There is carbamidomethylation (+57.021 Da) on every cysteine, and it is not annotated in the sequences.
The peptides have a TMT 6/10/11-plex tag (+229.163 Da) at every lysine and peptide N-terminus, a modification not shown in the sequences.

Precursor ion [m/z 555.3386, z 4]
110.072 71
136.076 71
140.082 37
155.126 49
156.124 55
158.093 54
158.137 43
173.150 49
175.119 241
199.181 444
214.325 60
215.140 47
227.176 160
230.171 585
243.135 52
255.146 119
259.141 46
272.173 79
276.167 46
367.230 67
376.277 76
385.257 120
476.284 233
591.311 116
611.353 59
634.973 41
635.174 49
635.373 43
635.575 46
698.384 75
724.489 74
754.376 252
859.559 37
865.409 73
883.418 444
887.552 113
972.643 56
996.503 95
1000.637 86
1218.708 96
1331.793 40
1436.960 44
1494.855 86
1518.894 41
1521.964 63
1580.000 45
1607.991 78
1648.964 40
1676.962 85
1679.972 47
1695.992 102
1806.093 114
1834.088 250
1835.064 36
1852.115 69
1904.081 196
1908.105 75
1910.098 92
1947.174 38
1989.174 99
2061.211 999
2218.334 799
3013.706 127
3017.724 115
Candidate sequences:
1) HKYIYKSPELPR (prob. 0.99)
Elemental formula: C96[13C]12H171N22[15N]3O24 | Monoisotopic mass: 2217.3242 Da | Bond coverage: 9 of 11 | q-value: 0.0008 | Protein: Lysophosphatidylserine lipase ABHD12 (ABHD12, Q8N2K0) | Species: Homo sapiens | Precursor neutral mass: 2217.325 Da | Order taken from the database: Y5-K6, P8-E9
Peak identities: y1 175.119 | y2 272.173 | y3 385.257 | y5 611.353 | y6 698.384 | y8 1218.708 | y9 1331.793 | y10 1494.855 | y11 1852.115 | b1 367.230 | b2 724.489 | b3 887.552 | b4 1000.637 | b7 1607.991 | b9 1834.088 | b10 1947.174 | y1-NH3 158.093 | y2-NH3 255.146 | a3 859.559 | a4 972.643 | a7 1580.000 | a9 1806.093 | parent 2218.334 | immonium H 110.072 | immonium Y 136.076 | cleaved tag 230.171

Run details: The biological material was derived from Homo sapiens. Sample conditions: strain: iPSC line with NKX2-1 GFP and SFTPC tdTomato reporters; material: iPSC-derived alveolar epithelial type 2 cells; genotype: doxycycline-inducible KRAS G12D in AAVS1; extract: whole proteome; tmt mix: doxycycline vs vehicle. The protease used was trypsin. The peptides were measured on Q Exactive HF-X. Charge deconvolution was applied to those fragments whose charge was readable.